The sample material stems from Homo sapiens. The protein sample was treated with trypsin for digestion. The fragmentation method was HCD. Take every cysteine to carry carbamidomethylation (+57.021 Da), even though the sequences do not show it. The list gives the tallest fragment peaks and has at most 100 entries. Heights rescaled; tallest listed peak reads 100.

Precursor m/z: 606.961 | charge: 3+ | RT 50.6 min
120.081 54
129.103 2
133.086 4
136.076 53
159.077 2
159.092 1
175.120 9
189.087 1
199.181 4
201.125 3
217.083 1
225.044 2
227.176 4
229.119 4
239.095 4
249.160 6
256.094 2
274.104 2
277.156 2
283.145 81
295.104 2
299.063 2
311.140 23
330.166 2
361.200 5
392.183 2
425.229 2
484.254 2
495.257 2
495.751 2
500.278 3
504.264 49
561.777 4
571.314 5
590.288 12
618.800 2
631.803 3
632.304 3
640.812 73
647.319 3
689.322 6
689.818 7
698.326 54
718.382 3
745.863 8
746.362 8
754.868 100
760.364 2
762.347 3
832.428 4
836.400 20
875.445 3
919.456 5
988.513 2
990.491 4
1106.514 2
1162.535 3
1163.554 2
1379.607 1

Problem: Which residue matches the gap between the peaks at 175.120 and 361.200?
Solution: The gap is 186.080, which matches tryptophan (W), residue mass 186.079.

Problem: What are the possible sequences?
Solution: FYLDTGDASNFARWR
Probability correct: 99%

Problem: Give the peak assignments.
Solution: 120.081 = Imm-F; 136.076 = Imm-Y; 159.077 = internal-TG; 159.092 = Imm-W; 175.120 = y1; 189.087 = internal-DT-CO; 201.125 = internal-LD-CO; 217.083 = internal-DT; 229.119 = internal-LD; 249.160 = internal-YL-CO; 256.094 = internal-DTG-H2O; 274.104 = internal-DTG; 277.156 = internal-YL; 283.145 = a2; 311.140 = b2; 330.166 = internal-LDT; 361.200 = y2; 392.183 = internal-YLD; 425.229 = y6++; 495.257 = y8-H2O++; 495.751 = y8-NH3++; 500.278 = y3-NH3; 504.264 = y8++; 561.777 = y9++; 571.314 = y4-NH3; 590.288 = y10++; 631.803 = y11-H2O++; 632.304 = y11-NH3++; 640.812 = y11++; 689.322 = y12-H2O++; 689.818 = y12-NH3++; 698.326 = y12++; 718.382 = y5-NH3; 745.863 = y13-H2O++; 746.362 = y13-NH3++; 754.868 = y13++; 832.428 = y6-NH3; 836.400 = y14++; 919.456 = y7-NH3; 990.491 = y8-NH3; 1162.535 = y10-NH3

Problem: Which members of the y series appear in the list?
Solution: y1, y2, y6, y8, y9, y10, y11, y12, y13 and y14.

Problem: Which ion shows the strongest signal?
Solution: m/z: 754.868 | Ion: y13++ | Description: the last 13 residues (LDTGDASNFARWR), charge 2+

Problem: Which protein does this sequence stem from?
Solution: Pancreatic triacylglycerol lipase (PNLIP, P16233), residues 342 to 356.

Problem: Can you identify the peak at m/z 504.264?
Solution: The signal at m/z 504.264 is annotated y8++: the last 8 residues (ASNFARWR), charge 2+.